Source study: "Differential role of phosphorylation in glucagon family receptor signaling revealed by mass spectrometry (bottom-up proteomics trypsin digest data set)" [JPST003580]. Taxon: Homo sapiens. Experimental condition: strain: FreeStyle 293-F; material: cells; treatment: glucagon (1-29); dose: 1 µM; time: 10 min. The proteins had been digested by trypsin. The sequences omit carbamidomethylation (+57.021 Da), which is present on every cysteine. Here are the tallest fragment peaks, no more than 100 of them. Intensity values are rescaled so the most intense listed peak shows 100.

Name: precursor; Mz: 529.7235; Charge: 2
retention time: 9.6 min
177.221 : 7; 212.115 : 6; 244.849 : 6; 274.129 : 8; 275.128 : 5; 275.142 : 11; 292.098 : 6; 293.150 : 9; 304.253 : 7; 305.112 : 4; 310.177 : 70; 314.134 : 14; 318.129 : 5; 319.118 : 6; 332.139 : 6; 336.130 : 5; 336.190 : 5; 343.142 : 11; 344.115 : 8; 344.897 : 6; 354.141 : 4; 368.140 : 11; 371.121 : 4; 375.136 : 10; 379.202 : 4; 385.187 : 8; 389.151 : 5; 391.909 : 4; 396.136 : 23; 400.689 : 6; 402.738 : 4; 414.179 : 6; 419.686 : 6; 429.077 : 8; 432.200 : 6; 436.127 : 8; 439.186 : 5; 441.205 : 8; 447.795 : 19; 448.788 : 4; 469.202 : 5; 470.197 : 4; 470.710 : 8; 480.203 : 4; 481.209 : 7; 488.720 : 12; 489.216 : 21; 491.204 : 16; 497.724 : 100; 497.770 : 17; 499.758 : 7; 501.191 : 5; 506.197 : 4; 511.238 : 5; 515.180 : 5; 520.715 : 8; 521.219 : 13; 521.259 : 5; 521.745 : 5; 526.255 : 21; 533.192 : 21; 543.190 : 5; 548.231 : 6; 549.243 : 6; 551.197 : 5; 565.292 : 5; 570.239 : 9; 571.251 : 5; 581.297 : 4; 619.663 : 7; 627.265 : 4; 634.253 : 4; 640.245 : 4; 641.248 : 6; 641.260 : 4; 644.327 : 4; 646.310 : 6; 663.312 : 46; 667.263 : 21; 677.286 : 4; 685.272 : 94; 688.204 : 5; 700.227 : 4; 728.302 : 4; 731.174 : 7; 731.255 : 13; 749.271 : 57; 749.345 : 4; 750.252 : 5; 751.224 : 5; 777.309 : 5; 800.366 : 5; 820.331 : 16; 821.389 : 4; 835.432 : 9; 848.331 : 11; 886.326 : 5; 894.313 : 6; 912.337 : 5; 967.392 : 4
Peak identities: y2 +YK at 310.18 | y4 +TD at 526.26 | y5 +H at 663.31 | y6 +H at 800.37 | y6(2+) at 400.69 | b3 +(-17.03)-QM(+15.99)H at 396.14 | b4 +H at 533.19 | b5 +T at 634.25 | b6 +D at 749.27 | b6(2+) at 375.14 | b7 +Y at 912.34 | y2-NH3 at 293.15 | b3-CH4SO at 332.14 | b4-H2O at 515.18 | b5-CH4SO at 570.24 | b6-CH4SO at 685.27 | b6-H2O at 731.26 | b7-CH4SO at 848.33 | b7-H2O at 894.31 | a3 at 368.14 | p-CH4SO(2+) at 497.72 | p-H2O(2+) at 520.72 | int(HTD-H2O) at 336.13 | int(HTD) at 354.14 | int(HHTD) at 491.20
Best candidate: (-17.03)-QM(+15.99)HHTDYK
Chance of being right: 0.99
Formula: C45H63N13O15S; Error: +3.5 ppm; Share of listed intensity explained: 53%; Bond coverage: 6 of 7; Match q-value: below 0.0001; Protein's organism: Homo sapiens; Order not fixed by the main ion series: Q1-M2